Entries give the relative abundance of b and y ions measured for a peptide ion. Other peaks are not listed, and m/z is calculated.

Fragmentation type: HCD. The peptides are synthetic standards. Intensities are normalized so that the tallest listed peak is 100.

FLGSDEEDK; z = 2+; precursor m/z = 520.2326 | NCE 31
147.11 8 y_1
261.16 16 b_2
262.14 6 y_2
318.18 1 b_3
391.18 3 y_3
446.70 3 y_8^2
635.25 3 y_5
722.28 6 y_6
779.31 100 y_7
892.39 15 y_8

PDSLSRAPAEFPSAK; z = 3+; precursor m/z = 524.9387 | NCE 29
147.11 20 y_1
213.09 28 b_2
218.15 6 y_2
300.12 7 b_3
305.18 2 y_3
328.67 3 b_6^2
364.19 5 b_7^2
402.23 16 y_4
423.72 3 y_8^2
448.24 3 b_9^2
500.24 4 b_5
512.76 9 b_10^2
549.30 8 y_5
580.81 24 y_11^2
586.29 8 b_11^2
637.35 16 y_12^2
678.33 7 b_13^2
678.35 7 y_6
680.86 82 y_13^2
738.38 100 y_14^2
749.38 5 y_7
846.44 5 y_8
1024.51 2 b_10
1171.57 3 b_11

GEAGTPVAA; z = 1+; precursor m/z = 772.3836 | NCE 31
161.09 4 y_2
187.07 4 b_2
258.11 10 b_3
260.16 5 y_3
357.21 100 y_4
416.18 12 b_5
458.26 7 y_5

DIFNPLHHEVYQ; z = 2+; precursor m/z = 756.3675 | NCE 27
147.08 52 y_1
229.12 37 b_2
310.14 100 y_2
376.19 25 b_3
409.21 5 y_3
487.75 9 b_8^2
490.23 12 b_4
511.76 12 y_8^2
552.27 50 b_9^2
568.78 17 y_9^2
587.28 3 b_5
601.80 99 b_10^2
642.31 35 y_10^2
675.31 16 y_5
683.33 71 b_11^2
698.85 7 y_11^2
700.37 3 b_6
812.37 14 y_6
837.43 10 b_7
925.45 4 y_7
974.48 16 b_8
1022.51 57 y_8
1103.53 20 b_9
1136.55 14 y_9
1202.60 45 b_10
1283.62 7 y_10
1365.66 9 b_11

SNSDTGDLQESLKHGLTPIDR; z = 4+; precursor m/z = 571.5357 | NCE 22
175.12 4 y_1
202.08 35 b_2
250.65 6 y_4^2
289.11 5 b_3
301.17 2 y_5^2
404.14 4 b_4
454.75 2 y_8^2
498.61 2 y_13^3
500.28 15 y_4
504.90 2 b_14^3
505.19 2 b_5
536.30 6 y_14^3
561.60 3 b_16^3
593.65 35 y_16^3
595.29 5 b_17^3
601.33 6 y_5
618.86 6 y_11^2
627.33 56 y_17^3
665.68 32 y_18^3
677.24 3 b_7
683.38 9 y_12^2
694.69 100 y_19^3
732.70 8 y_20^3
747.41 4 y_13^2

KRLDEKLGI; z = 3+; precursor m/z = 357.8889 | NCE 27
132.10 50 y_1
189.12 50 y_2
199.65 2 b_3^2
257.16 7 b_4^2
280.18 10 y_5^2
285.20 3 b_2
302.21 7 y_3
321.68 2 b_5^2
385.73 14 b_6^2
394.23 2 y_7^2
398.29 4 b_3
430.30 20 y_4
442.27 21 b_7^2
470.78 26 b_8^2
472.28 100 y_8^2
513.31 14 b_4
559.34 21 y_5
642.36 56 b_5
674.37 14 y_6
770.45 15 b_6
787.46 4 y_7

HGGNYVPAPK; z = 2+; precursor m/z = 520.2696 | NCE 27
147.11 6 y_1
195.09 24 b_2
244.17 100 y_2
252.11 3 b_3
314.65 6 b_6^2
315.20 7 y_3
363.17 6 b_7^2
366.15 4 b_4
398.69 2 b_8^2
412.26 55 y_4
447.22 1 b_9^2
529.22 13 b_5
628.28 57 b_6
674.39 2 y_6
725.34 3 b_7
788.43 3 y_7
796.37 64 b_8
845.45 19 y_8
902.47 45 y_9

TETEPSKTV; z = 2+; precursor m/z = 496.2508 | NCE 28
118.09 6 y_1
219.13 12 y_2
231.10 90 b_2
266.16 4 y_5^2
330.68 1 y_6^2
332.15 13 b_3
347.23 7 y_3
381.21 3 y_7^2
434.26 4 y_4
437.71 2 b_8^2
461.19 6 b_4
531.31 100 y_5
660.36 10 y_6
761.40 77 y_7
773.37 3 b_7
874.42 7 b_8
890.45 3 y_8

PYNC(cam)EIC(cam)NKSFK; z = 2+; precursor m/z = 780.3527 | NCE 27
147.11 40 y_1
261.12 58 b_2
294.18 29 y_2
375.17 61 b_3
381.21 62 y_3
535.20 21 b_4
623.35 21 y_5
650.29 93 y_10^2
664.24 28 b_5
707.30 21 b_11^2
731.83 100 y_11^2
777.32 39 b_6
783.38 97 y_6
896.47 36 y_7
1025.51 33 y_8
1299.58 92 y_10
1462.65 33 y_11

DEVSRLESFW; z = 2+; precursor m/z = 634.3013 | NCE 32
205.10 100 y_1
245.08 51 b_2
344.15 4 b_3
352.17 27 y_2
431.18 1 b_4
587.28 16 b_5
700.36 9 b_6
829.41 54 b_7
837.43 8 y_6
916.44 64 b_8
924.46 53 y_7
1023.53 41 y_8
1063.51 86 b_9

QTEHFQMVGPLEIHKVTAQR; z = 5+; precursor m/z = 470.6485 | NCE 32
175.12 23 y_1
303.18 19 y_2
322.15 9 b_5^2
351.72 9 y_6^2
374.21 21 y_3
386.17 24 b_6^2
420.25 95 y_7^2
431.25 52 y_11^3
450.26 19 y_12^3
451.69 8 b_7^2
475.26 66 y_4
476.79 41 y_8^2
541.31 59 y_9^2
574.33 100 y_5
597.85 77 y_10^2
643.28 46 b_5
646.38 43 y_11^2
674.89 99 y_12^2
702.43 94 y_6
724.42 16 y_13^2
771.34 20 b_6
839.48 43 y_7
902.38 17 b_7
952.57 8 y_8
1058.47 8 b_9

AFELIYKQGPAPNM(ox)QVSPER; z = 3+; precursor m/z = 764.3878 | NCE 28
175.12 13 y_1
219.11 38 b_2
348.16 44 b_3
401.21 16 y_3
433.24 6 b_7^2
461.24 40 b_4
488.25 32 y_4
537.26 100 y_9^2
574.31 19 b_10^2
574.32 19 b_5
587.31 16 y_5
621.30 14 y_11^2
713.84 8 y_13^2
715.37 19 y_6
715.38 19 b_13^2
737.39 9 b_6
777.89 29 y_14^2
859.42 62 y_15^2
915.96 37 y_16^2
972.50 21 y_17^2
1037.03 17 y_18^2
1073.50 24 y_9
1218.65 15 b_11
1298.62 14 y_12